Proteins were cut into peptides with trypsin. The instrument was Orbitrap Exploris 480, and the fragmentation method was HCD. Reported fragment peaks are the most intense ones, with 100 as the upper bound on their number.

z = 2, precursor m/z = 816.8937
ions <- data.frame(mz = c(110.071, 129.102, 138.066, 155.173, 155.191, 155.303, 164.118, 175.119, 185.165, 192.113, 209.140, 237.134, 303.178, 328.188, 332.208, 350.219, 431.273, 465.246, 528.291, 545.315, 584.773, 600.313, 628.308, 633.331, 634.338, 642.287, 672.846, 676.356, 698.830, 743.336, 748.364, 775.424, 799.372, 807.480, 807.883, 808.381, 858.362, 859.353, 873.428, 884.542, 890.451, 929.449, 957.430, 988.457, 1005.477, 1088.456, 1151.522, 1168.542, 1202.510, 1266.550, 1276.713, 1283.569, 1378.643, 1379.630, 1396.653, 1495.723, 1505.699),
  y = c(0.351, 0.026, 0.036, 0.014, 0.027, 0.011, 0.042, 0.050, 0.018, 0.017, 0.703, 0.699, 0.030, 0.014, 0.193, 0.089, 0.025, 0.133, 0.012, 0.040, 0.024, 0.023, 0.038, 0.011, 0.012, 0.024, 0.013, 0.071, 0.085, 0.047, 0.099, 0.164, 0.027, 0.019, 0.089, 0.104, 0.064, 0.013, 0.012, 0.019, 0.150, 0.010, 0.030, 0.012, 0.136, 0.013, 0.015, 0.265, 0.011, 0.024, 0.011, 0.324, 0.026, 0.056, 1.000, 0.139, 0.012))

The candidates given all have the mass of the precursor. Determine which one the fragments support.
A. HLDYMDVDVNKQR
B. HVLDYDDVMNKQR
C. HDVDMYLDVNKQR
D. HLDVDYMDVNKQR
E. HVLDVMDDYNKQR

The answer is HVLDYDDVMNKQR, option B. In terms of matched b and y ions, the counts are 8 for A, 24 for B, 8 for C, 13 for D and 17 for E.

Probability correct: 99%
Fragment ions: [(110.07, "immonium H"), (175.12, "y1"), (209.14, "a2"), (237.13, "b2"), (303.18, "y2"), (328.19, "VLD internal"), (332.21, "b3-H2O"), (350.22, "b3"), (431.27, "y3"), (465.25, "b4"), (528.29, "y4-NH3"), (545.32, "y4"), (584.77, "y9++"), (600.31, "a5"), (628.31, "b5"), (642.29, "y10++"), (676.36, "y5"), (698.83, "y11++"), (743.34, "b6"), (748.36, "y12++"), (775.42, "y6"), (807.88, "precursor-H2O++"), (808.38, "precursor-NH3++"), (858.36, "b7"), (873.43, "y7-NH3"), (890.45, "y7"), (957.43, "b8"), (988.46, "y8-NH3"), (1005.48, "y8"), (1151.52, "y9-NH3"), (1168.54, "y9"), (1202.51, "b10"), (1266.55, "y10-NH3"), (1283.57, "y10"), (1378.64, "y11-H2O"), (1379.63, "y11-NH3"), (1396.65, "y11"), (1495.72, "y12")]